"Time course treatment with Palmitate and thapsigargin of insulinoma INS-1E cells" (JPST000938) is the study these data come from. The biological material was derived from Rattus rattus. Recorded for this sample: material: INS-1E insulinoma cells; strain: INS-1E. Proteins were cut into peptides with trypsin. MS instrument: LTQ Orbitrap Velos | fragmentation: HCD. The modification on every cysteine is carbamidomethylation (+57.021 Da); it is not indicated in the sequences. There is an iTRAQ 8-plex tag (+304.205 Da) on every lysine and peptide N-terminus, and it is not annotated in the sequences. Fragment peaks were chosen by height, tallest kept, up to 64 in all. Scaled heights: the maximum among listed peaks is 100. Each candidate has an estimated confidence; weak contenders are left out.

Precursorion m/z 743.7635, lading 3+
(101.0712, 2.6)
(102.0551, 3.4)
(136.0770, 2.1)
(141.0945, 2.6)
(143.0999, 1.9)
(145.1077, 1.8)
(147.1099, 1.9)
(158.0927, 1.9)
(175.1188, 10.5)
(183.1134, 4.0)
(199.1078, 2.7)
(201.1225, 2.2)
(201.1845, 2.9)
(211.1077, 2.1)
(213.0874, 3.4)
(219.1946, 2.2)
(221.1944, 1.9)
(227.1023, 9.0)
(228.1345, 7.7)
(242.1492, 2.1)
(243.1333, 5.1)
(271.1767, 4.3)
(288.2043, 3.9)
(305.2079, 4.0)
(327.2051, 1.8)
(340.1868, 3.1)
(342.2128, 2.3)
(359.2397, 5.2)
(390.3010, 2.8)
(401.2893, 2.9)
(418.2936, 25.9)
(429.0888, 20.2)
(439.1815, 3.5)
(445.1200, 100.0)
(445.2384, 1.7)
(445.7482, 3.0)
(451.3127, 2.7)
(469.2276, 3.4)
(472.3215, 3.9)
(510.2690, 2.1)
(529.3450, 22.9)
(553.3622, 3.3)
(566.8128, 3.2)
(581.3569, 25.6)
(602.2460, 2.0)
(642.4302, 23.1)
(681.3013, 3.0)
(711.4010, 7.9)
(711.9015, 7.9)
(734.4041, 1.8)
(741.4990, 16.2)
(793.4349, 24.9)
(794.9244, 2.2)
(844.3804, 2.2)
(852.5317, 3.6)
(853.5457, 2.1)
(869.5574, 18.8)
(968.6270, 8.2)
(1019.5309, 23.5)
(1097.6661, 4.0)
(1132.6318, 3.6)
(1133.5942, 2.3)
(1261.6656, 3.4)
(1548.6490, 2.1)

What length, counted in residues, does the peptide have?
17 residues in total.

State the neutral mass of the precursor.
Evaluating 3 × (m/z − 1.00728) gives 2228.269 Da.

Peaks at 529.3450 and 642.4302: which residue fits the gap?
The spacing comes out at 113.0852. That corresponds to leucine or isoleucine (L/I), residue mass 113.0841.

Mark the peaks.
ion	m/z
imm Q	101.0712
imm E	102.0551
imm Y	136.0770
y1-NH3	158.0927
y1	175.1188
internal-PE-CO	199.1078
internal-PD	213.0874
internal-PE	227.1023
internal-VQ	228.1345
internal-GLA	242.1492
internal-EL	243.1333
y2-NH3	271.1767
y2	288.2043
cleaved tag	305.2079
internal-VQV	327.2051
internal-PEL	340.1868
y3-NH3	342.2128
y3	359.2397
a1	390.3010
b1	418.2936
internal-PDPE	439.1815
internal-PELE	469.2276
y4	472.3215
y5	529.3450
a2	553.3622
b2	581.3569
y6	642.4302
internal-PDPELE	681.3013
y7	741.4990
b4	793.4349
y8-NH3	852.5317
y8-NH3+i	853.5457
y8	869.5574
y9	968.6270
b6	1019.5309
y10	1097.6661
b7	1132.6318
b8	1261.6656

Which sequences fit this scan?
IYPDPELEVQVLGLAIR (99%)

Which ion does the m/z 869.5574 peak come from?
Assignment for m/z 869.5574: y8, i.e. the last 8 residues (QVLGLAIR), charge 1+.

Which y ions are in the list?
y1, y2, y3, y4, y5, y6, y7, y8, y9 and y10.

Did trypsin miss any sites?
Missed cleavages: none.